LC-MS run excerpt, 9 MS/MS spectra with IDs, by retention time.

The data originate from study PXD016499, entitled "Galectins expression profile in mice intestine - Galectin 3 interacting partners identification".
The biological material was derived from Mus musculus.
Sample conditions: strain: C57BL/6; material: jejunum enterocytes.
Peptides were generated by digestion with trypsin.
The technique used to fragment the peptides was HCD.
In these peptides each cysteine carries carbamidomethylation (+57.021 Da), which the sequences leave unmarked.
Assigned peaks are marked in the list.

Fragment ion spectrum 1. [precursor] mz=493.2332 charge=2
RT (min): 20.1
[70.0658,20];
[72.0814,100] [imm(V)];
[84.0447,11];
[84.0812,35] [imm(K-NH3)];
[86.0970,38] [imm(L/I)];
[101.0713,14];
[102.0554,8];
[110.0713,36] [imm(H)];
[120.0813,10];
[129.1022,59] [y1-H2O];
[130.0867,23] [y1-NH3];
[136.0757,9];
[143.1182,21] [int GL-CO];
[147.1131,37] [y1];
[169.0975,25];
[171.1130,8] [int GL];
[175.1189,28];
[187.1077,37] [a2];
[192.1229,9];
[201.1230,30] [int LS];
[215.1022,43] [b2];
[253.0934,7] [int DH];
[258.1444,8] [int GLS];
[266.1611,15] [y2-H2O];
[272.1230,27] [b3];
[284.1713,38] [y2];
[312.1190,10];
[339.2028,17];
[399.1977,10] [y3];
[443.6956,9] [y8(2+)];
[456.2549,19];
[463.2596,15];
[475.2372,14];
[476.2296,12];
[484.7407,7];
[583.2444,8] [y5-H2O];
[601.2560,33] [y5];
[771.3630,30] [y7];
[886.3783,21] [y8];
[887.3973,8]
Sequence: VDGLSDDHK
Est. probability: 0.99

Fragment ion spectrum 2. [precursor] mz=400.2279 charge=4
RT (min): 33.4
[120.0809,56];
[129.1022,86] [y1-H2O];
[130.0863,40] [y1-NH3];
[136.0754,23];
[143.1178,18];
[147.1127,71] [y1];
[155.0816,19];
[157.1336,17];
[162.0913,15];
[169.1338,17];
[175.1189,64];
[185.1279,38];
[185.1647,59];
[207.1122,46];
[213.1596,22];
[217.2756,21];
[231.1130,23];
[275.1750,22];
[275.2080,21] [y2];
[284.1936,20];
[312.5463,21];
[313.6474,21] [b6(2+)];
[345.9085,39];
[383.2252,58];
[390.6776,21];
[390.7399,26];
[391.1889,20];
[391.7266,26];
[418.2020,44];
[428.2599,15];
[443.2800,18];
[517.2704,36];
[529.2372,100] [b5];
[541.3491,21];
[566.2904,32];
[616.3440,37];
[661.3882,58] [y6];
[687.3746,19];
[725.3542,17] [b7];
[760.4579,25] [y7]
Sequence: GREEGPVLVADTVKK
Est. probability: 0.99

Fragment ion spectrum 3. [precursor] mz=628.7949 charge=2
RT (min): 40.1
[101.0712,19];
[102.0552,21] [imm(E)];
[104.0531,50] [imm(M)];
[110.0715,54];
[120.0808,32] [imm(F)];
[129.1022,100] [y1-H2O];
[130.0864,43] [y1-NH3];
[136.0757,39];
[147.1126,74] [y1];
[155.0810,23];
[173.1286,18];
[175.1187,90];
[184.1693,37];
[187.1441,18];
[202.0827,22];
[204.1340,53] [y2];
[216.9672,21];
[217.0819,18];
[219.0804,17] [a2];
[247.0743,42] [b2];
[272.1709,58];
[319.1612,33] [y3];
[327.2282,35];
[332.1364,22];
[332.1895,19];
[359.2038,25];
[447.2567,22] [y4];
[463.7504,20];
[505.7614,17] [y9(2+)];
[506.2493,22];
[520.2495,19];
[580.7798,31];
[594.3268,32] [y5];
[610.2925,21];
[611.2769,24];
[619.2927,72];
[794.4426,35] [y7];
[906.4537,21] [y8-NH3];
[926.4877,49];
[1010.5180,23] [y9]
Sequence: MDSESLFKDGK
Est. probability: 0.99

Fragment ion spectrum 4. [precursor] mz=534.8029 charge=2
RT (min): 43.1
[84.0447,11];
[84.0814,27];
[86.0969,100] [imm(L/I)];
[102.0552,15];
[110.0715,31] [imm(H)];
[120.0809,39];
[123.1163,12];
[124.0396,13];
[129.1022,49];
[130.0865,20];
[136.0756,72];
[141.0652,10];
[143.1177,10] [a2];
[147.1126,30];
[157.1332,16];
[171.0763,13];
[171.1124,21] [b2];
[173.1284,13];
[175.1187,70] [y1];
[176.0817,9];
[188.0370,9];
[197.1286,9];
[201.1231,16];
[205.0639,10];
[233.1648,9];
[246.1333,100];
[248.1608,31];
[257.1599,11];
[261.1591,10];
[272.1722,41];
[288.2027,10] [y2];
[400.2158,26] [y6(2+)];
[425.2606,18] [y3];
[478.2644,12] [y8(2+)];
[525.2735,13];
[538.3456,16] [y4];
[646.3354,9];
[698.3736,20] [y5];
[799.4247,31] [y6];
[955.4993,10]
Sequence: LGVTCIHIR
Est. probability: 0.99

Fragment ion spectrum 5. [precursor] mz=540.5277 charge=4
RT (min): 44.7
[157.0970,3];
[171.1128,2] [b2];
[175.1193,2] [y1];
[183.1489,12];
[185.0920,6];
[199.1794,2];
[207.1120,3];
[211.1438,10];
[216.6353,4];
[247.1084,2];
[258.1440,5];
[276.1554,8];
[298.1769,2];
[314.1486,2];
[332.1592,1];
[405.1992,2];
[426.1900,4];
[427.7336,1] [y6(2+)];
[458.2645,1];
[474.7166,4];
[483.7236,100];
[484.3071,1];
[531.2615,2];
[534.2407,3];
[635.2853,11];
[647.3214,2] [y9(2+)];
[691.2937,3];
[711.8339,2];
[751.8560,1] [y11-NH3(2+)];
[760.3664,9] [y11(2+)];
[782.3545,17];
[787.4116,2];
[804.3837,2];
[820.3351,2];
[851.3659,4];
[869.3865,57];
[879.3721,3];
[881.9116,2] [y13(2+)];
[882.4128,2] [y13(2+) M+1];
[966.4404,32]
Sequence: VALLQDPEFYEHRKEER
Est. probability: 0.90
Further peaks fit a co-eluting peptide: LPSFTEEEK, 2+, precursor 540.27. Ions: 211.14 = b2, 276.16 = y2, 298.18 = b3, 405.20 = y3, 534.24 = y4, 635.29 = y5, 782.35 = y6, 804.38 = b7, 869.39 = y7, 966.44 = y8

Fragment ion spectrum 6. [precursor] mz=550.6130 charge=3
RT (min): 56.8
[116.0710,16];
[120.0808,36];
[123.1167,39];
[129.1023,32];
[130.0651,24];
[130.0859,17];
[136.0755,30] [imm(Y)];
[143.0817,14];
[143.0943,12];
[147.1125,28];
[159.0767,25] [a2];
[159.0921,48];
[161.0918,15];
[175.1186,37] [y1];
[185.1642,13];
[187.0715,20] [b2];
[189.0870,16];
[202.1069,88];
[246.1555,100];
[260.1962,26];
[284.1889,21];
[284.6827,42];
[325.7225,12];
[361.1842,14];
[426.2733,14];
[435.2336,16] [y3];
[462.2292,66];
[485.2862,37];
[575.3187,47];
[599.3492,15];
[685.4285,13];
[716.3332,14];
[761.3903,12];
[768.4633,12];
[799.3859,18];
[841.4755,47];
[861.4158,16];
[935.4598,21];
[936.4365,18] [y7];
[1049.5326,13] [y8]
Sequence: GELSTLLYNSHPYR
Est. probability: 0.90

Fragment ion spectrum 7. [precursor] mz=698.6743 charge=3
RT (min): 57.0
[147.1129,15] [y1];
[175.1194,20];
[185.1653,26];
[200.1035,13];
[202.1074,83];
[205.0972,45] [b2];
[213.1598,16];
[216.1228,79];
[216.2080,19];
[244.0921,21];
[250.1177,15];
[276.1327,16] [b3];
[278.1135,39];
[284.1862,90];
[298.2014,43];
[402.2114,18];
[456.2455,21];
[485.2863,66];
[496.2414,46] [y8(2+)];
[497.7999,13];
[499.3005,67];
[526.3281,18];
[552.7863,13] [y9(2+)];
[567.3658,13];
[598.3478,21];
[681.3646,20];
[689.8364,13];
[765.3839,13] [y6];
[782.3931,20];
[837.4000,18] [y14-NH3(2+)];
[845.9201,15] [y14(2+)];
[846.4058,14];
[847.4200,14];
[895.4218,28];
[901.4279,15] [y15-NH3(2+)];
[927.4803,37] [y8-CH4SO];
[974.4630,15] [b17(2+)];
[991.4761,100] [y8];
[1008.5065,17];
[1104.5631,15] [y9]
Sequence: FGAQQDTIEIPEKDLM(+15.99)DK
Est. probability: 0.90

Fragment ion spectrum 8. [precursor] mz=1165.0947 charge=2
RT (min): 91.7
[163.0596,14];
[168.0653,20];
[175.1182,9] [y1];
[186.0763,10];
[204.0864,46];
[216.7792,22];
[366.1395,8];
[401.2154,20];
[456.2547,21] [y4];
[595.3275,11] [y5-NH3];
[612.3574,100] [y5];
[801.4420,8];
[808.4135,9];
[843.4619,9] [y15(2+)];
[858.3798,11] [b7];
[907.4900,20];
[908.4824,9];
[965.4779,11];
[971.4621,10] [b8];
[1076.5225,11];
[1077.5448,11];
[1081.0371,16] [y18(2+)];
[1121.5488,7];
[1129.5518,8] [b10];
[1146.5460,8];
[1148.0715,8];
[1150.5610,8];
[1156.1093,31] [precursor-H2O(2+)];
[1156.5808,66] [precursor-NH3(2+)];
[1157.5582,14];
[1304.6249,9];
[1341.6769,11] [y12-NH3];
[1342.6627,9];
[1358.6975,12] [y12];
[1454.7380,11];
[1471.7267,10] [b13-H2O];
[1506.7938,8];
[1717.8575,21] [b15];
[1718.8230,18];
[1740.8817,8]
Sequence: APWCETIISAFNVLDRPSPR
Est. probability: 0.90

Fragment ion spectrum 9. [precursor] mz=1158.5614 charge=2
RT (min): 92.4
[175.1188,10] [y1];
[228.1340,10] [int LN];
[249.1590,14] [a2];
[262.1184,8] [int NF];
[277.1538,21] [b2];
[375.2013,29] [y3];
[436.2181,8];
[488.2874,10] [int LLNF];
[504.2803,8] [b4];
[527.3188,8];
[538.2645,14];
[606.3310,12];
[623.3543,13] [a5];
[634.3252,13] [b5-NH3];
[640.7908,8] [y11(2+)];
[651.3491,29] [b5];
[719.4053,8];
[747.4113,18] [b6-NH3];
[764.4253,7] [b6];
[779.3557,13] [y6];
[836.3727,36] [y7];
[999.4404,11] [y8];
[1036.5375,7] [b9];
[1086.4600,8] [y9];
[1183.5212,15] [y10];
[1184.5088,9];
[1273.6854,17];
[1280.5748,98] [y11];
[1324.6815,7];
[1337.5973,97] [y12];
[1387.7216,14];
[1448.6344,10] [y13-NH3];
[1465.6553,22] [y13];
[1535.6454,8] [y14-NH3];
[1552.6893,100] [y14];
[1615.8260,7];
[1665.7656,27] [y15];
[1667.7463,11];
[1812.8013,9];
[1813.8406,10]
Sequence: YLLNFISQGPPSYGPFCAER
Est. probability: 0.99